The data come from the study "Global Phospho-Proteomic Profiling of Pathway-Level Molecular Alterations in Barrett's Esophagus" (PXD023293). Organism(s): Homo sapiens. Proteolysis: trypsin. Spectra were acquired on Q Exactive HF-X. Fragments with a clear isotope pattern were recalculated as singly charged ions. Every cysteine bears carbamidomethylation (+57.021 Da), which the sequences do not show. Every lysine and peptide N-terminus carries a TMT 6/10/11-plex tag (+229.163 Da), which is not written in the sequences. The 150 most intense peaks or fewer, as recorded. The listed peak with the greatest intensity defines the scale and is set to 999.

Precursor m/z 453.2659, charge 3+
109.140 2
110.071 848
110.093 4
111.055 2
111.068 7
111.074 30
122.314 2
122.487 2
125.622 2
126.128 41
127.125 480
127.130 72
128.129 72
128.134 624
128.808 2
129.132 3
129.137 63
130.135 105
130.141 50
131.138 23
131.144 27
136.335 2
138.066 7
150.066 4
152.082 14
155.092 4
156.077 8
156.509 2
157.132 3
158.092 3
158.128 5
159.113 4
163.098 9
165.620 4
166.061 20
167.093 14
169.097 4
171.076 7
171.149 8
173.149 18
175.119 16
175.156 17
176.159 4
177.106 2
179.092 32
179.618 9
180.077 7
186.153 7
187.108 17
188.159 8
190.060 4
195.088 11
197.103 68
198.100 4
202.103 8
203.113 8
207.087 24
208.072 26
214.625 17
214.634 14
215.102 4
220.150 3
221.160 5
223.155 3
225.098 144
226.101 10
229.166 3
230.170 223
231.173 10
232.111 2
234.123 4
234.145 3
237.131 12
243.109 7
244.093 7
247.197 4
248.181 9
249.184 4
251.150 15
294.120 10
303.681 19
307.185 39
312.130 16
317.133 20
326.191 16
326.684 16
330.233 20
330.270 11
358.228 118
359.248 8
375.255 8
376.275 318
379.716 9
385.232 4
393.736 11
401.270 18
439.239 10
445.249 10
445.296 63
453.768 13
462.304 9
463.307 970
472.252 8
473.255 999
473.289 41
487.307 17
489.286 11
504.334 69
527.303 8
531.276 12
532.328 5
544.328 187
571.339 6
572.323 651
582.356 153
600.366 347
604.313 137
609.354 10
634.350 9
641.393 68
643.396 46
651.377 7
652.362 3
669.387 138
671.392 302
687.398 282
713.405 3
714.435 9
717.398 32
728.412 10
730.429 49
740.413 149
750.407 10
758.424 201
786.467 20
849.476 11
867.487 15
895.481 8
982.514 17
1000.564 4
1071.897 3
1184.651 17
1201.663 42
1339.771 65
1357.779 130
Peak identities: imm. H = 110.071 | tag reporter = 126.128 | tag reporter = 127.125 | tag reporter = 127.130 | tag reporter = 128.129 | tag reporter = 128.134 | tag reporter = 129.132 | tag reporter = 129.137 | tag reporter = 130.135 | tag reporter = 130.141 | tag reporter = 131.138 | tag reporter = 131.144 | int. VS-CO = 159.113 | int. VS-H2O = 169.097 | int. VS = 187.108 | int. SH-CO = 197.103 | int. SH-H2O = 207.087 | int. DV = 215.102 | y2-H2O++ = 223.155 | int. SH = 225.098 | int. SH isotope = 226.101 | cleaved tag = 230.170 | cleaved tag isotope = 231.173 | int. SHS-H2O = 294.120 | int. SHS = 312.130 | a1 = 330.233 | b1 = 358.228 | y1-NH3 = 359.248 | y1 = 376.275 | y5++ = 393.736 | b6-H2O++ = 439.239 | y2-H2O = 445.296 | y2 = 463.307 | b2 = 473.255 | a3 = 544.328 | b3 = 572.323 | y3-H2O = 582.356 | y3 = 600.366 | a4 = 643.396 | y4-H2O = 669.387 | b4 = 671.392 | y4 = 687.398 | a5 = 730.429 | b5-H2O = 740.413 | b5 = 758.424 | y5 = 786.467 | a6 = 867.487 | b6 = 895.481 | b7 = 982.514 | y7 = 1000.564 | p = 1357.779
Assignment: QDVVSHSK, secure, 99%
Chemical formula: C53[13C]8H102N14[15N]2O18
Calculated mass: 1356.7767 Da
Intensity explained: 87%
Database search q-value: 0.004
From protein: Ras GTPase-activating-like protein IQGAP1 (IQGAP1, P46940)
Observed mass: 1356.776 Da
Termini: one end was not made by the enzyme
Order not fixed by the main ion series: none